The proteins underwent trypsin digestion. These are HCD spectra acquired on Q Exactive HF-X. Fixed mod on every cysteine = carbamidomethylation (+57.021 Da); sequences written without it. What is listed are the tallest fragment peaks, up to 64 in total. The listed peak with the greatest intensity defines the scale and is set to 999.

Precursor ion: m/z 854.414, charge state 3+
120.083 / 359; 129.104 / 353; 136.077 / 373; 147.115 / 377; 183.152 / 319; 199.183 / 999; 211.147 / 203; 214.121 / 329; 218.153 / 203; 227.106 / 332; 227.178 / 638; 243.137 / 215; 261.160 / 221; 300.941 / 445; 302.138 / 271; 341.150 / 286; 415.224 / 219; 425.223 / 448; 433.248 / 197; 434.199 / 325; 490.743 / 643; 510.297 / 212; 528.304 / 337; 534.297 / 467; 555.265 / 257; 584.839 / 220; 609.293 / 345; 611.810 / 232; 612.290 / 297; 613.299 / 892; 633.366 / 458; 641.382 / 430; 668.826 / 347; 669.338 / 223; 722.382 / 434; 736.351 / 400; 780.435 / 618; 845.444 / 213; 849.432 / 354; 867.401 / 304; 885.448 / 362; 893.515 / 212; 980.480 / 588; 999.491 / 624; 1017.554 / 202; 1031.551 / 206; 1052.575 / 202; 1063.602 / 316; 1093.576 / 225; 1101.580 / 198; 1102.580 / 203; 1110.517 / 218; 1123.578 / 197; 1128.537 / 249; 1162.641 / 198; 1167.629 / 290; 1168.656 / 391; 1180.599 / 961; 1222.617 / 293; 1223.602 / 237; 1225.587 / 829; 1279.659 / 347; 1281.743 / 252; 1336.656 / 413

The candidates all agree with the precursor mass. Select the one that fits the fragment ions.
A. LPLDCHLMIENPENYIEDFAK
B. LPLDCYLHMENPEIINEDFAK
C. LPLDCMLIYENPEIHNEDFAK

Choice A, LPLDCHLMIENPENYIEDFAK. Matched b and y fragment ions: 19 for A, 4 for B and 4 for C.

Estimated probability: 90%
Interpreted peaks:
147.115	y1
218.153	y2
609.293	y5
722.382	y6
885.448	y7
999.491	y8
1128.537	y9
1225.587	y10
613.299	y10 2+
211.147	b2
736.351	b6
849.432	b7
425.223	b7 2+
980.480	b8
490.743	b8 2+
1093.576	b9
1222.617	b10
611.810	b10 2+
1336.656	b11
668.826	b11 2+
129.104	y1-H2O
1110.517	y9-H2O
183.152	a2
227.106	int PE
243.137	int IE
341.150	int ENP
120.083	F immonium
136.077	Y immonium